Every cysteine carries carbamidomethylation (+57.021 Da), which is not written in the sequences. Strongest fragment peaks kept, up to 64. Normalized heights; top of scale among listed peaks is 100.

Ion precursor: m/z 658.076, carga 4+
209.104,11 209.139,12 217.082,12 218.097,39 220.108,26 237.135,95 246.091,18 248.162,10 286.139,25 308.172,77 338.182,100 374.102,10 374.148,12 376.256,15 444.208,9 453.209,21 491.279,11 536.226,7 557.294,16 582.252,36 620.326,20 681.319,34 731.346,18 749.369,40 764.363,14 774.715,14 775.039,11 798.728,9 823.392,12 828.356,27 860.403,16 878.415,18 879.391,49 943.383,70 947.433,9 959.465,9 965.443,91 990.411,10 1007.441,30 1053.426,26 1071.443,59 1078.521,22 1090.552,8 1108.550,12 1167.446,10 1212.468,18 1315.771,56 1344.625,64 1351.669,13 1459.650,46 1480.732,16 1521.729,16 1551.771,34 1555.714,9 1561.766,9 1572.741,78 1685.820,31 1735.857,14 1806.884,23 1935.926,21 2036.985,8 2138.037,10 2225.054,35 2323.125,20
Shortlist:
#1 VHAPSTTEATLKDEALSEEEDKTK | 99%
Mods: none
Molecular formula: C110H181N29O45
Monoisotopic mass: 2628.2766 Da
Share of listed intensity explained: 44%
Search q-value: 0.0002
Measured neutral mass: 2628.275 Da
Peak assignments:
* 209.104 = HA internal
* 209.139 = a2
* 217.082 = SE internal
* 237.135 = b2
* 248.162 = y2
* 286.139 = PST internal
* 308.172 = b3
* 376.256 = y3
* 444.208 = KDEA internal
* 491.279 = y4
* 620.326 = y5
* 731.346 = y6-H2O
* 749.369 = y6
* 774.715 = y21 3+
* 823.392 = b8
* 860.403 = y7-H2O
* 878.415 = y7
* 947.433 = y8-H2O
* 959.465 = y17-H2O 2+
* 965.443 = y8
* 1078.521 = y9
* 1090.552 = b11-H2O
* 1108.550 = b11
* 1351.669 = b13
* 1480.732 = b14
* 1521.729 = y13
* 1551.771 = b15
* 1735.857 = y15
* 1806.884 = y16
* 1935.926 = y17
* 2036.985 = y18
* 2138.037 = y19
* 2225.054 = y20

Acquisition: Sample: Sordaria macrospora. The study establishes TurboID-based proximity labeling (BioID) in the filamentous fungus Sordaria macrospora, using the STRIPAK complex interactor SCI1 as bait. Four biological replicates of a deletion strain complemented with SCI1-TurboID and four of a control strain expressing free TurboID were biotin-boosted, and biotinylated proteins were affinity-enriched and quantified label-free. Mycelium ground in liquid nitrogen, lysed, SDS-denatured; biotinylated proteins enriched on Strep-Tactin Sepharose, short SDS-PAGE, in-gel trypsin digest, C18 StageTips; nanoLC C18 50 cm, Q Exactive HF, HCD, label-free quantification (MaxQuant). Enzymatic digestion was performed using trypsin. The measurements were made on Q Exactive HF. Fragment m/z values are singly charged equivalents where a charge could be assigned, and as recorded otherwise.